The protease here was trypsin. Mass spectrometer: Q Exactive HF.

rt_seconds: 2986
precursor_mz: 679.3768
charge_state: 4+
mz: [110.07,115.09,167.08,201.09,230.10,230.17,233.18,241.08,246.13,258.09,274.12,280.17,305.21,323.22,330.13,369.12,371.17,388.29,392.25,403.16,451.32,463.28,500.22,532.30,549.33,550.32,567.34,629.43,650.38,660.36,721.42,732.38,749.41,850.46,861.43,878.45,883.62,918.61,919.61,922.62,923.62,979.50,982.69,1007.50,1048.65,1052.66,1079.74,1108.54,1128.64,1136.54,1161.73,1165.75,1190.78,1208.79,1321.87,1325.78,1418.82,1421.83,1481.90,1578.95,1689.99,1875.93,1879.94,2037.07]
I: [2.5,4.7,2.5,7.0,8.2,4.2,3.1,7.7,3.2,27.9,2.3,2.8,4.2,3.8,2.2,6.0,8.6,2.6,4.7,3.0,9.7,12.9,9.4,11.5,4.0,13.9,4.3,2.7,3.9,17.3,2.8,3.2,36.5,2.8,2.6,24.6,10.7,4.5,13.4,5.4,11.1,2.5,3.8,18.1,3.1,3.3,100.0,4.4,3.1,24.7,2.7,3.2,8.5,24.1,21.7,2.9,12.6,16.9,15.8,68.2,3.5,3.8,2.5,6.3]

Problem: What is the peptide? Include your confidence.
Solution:
#1 (tmtpro)-SASQAEEEPC(cam)LEPVK(tmtpro)K(tmtpro)	firm

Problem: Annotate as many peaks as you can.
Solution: {"201.09": "internal AE", "230.10": "internal PC(cam)-CO", "246.13": "internal C(cam)L-CO", "258.09": "internal PC(cam)", "274.12": "internal C(cam)L", "305.21": "whole tag", "330.13": "internal AEE", "371.17": "internal PC(cam)L", "392.25": "b1+", "403.16": "internal C(cam)LE", "451.32": "y1+", "463.28": "b2+", "500.22": "internal EPC(cam)L", "532.30": "b3-H2O+", "550.32": "b3+", "629.43": "internal PVK(tmtpro)", "660.36": "b4-H2O+", "721.42": "a5+", "732.38": "b5-NH3+", "749.41": "b5+", "850.46": "a6+", "861.43": "b6-NH3+", "878.45": "b6+", "883.62": "y2+", "979.50": "a7+", "982.69": "y3+", "1007.50": "b7+", "1079.74": "y4+", "1108.54": "a8+", "1136.54": "b8+", "1190.78": "y5-H2O+", "1208.79": "y5+", "1321.87": "y6+", "1481.90": "y7+", "1578.95": "y8+", "1689.99": "y9-H2O+"}

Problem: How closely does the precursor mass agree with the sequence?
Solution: Calc. m/z 679.3767, error +0.1 ppm.

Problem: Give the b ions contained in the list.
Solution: b1, b2, b3, b5, b6, b7 and b8.